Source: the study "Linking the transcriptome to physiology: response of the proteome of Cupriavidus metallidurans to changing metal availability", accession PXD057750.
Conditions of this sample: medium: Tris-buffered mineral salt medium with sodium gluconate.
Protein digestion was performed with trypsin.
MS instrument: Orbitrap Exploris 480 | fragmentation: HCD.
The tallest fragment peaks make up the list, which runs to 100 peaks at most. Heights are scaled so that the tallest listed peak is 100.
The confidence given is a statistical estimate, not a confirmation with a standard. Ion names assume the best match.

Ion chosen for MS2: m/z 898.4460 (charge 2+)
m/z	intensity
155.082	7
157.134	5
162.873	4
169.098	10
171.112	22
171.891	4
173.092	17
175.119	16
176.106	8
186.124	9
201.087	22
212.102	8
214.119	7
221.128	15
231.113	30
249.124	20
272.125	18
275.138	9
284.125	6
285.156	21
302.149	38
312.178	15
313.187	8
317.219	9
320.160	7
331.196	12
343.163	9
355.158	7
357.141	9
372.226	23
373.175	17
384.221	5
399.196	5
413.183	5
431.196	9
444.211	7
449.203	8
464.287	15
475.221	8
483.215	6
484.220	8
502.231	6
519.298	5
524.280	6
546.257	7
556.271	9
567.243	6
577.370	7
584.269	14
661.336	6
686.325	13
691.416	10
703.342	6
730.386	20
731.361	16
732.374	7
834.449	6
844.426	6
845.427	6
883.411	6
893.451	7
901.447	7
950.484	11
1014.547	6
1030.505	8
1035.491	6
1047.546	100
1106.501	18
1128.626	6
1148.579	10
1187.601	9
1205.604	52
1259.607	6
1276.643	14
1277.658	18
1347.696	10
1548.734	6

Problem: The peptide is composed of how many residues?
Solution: 18 amino acid residues.

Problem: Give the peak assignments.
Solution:
m/z 155.082: internal PG
m/z 171.112: internal GL
m/z 173.092: internal TA
m/z 201.087: internal AE
m/z 221.128: a2
m/z 231.113: b2-H2O
m/z 249.124: b2
m/z 272.125: internal AEA
m/z 302.149: b3-H2O
m/z 317.219: y3
m/z 320.160: b3
m/z 343.163: internal DNL
m/z 357.141: internal PGSD
m/z 373.175: internal TAEA
m/z 431.196: b4-H2O
m/z 449.203: b4
m/z 464.287: y4
m/z 502.231: b5-H2O
m/z 524.280: y10^2+
m/z 577.370: y5
m/z 584.269: internal PGSDNL
m/z 691.416: y6
m/z 950.484: y9
m/z 1030.505: y10-NH3
m/z 1047.546: y10
m/z 1148.579: y11
m/z 1187.601: y12-H2O
m/z 1205.604: y12
m/z 1259.607: y13-NH3
m/z 1276.643: y13
m/z 1347.696: y14

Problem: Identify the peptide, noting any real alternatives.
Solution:
#1 FTAEAAGTPGSDNLFGLK (99%)